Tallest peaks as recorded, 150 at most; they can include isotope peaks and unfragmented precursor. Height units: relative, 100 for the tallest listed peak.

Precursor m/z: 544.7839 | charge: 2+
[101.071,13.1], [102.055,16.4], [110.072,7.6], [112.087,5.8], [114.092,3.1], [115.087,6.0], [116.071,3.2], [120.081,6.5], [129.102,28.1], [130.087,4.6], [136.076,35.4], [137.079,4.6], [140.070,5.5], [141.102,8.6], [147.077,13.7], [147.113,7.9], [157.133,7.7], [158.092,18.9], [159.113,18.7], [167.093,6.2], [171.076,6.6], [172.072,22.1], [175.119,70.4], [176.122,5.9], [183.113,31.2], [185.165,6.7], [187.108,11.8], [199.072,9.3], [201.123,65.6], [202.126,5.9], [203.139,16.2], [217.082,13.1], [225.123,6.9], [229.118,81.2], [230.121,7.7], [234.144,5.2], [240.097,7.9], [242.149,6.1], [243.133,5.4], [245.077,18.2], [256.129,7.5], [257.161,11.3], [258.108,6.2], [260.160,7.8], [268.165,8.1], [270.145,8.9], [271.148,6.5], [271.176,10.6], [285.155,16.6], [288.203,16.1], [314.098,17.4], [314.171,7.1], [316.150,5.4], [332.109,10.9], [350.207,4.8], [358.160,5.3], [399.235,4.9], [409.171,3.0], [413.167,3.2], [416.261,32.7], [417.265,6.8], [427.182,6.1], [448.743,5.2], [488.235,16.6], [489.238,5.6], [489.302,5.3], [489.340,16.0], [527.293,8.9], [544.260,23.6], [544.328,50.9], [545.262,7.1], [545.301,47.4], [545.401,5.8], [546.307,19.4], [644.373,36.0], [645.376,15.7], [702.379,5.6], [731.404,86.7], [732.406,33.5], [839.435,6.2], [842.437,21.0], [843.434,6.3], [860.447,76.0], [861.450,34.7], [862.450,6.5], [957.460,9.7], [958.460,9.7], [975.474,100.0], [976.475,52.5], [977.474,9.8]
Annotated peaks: 175.119 is y1 +R, 288.203 is y2 +L, 416.261 is y3 +Q, 644.373 is y5 +VE, 731.404 is y6 +S, 860.447 is y7 +Q[Deamidated], 975.474 is y8 +D, 229.118 is b2 +ID, 358.160 is b3 +Q[Deamidated], 158.092 is y1-NH3, 271.176 is y2-NH3, 399.235 is y3-NH3, 527.293 is y4-H2O, 842.437 is y7-H2O, 957.460 is y8-H2O, 427.182 is b4-H2O, 201.123 is a2, 159.113 is int(SV-CO), 187.108 is int(SV), 199.072 is int(Q[Deamidated]S-H2O), 217.082 is int(Q[Deamidated]S), 240.097 is int(EQ-H2O), 242.149 is int(QL), 245.077 is int(DQ[Deamidated]), 258.108 is int(EQ), 314.098 is int(DQ[Deamidated]S-H2O), 316.150 is int(Q[Deamidated]SV), 332.109 is int(DQ[Deamidated]S), 101.071 is Q immonium, 102.055 is E immonium, 112.087 is R-NH3 immonium, 176.122 is y1+i, 202.126 is a2+i, 230.121 is b2+i, 417.265 is y3+i, 645.376 is y5+i, 732.406 is y6+i, 843.434 is y7-H2O+i, 861.450 is y7+i, 862.450 is y7+2i, 958.460 is y8-H2O+i, 976.475 is y8+i, 977.474 is y8+2i
Hits:
- IDQ[Deamidated]SVEQLR | 99%
Mods: deamidation on Q3
Chemical formula: C45H77N13O18
Theoretical neutral mass: 1087.5510 Da
Error: +2.1 ppm
Cleavages seen: 7 of 8
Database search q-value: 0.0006
Protein: Apolipoprotein A-IV (APOA4, F6RZ27)
Order not shown by the fragments: V5-E6

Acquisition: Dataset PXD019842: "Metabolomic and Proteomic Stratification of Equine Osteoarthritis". Taxonomy: Equus caballus. Enzyme: trypsin. The experiment used Q Exactive as its mass spectrometer.